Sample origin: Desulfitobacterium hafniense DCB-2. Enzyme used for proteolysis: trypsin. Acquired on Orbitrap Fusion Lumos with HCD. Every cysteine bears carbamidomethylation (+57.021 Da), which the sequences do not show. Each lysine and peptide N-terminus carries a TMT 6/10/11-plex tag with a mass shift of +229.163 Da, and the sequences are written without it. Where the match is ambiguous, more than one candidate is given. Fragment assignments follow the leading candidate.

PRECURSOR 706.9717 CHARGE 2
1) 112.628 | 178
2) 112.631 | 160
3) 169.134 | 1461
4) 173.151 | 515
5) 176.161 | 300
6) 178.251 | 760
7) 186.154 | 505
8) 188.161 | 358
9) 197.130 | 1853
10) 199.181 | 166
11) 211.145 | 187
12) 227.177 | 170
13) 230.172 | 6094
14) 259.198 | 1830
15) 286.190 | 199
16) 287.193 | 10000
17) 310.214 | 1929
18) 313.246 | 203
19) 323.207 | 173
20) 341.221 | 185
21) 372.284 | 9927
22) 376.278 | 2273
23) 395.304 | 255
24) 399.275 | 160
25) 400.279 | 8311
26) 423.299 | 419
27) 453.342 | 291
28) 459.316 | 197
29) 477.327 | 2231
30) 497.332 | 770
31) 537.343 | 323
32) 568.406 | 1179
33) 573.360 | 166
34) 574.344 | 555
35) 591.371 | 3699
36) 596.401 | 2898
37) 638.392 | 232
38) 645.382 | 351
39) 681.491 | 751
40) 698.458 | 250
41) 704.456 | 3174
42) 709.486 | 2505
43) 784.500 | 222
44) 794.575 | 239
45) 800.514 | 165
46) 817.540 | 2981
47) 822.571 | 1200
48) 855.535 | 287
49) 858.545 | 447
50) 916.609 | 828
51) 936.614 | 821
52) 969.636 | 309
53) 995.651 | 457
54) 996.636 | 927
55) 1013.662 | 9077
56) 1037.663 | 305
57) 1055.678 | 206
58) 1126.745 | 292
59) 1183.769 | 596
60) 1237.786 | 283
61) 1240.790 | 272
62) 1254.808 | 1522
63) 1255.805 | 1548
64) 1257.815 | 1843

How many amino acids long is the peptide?
9 amino acid residues.

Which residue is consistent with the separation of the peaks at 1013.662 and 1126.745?
The difference is 113.083, which corresponds to leucine or isoleucine (L/I), residue mass 113.084.

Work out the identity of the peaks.
y1 (376.278) | y6 (916.609) | y7 (1013.662) | y8 (1126.745) | b1 (287.193) | b2 (400.279) | b3 (497.332) | b8 (1037.663) | y7-H2O (995.651) | y7-NH3 (996.636) | a1 (259.198) | a2 (372.284) | precursor-NH3 2+ (698.458) | int(LP) (211.145) | int(IQV) (341.221) | int(PLSIQV) (638.392) | whole tag (230.172)

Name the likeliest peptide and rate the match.
- GLPLSIQVK - high

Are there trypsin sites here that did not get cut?
Count: 0.

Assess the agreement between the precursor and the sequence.
Taking 706.9657 as the calculated m/z, the error equals +8.5 ppm.

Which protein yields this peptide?
Diguanylate phosphodiesterase (Dhaf_0413, B8G1V7), residues 335 to 343.

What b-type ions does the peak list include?
b1, b2, b3 and b8.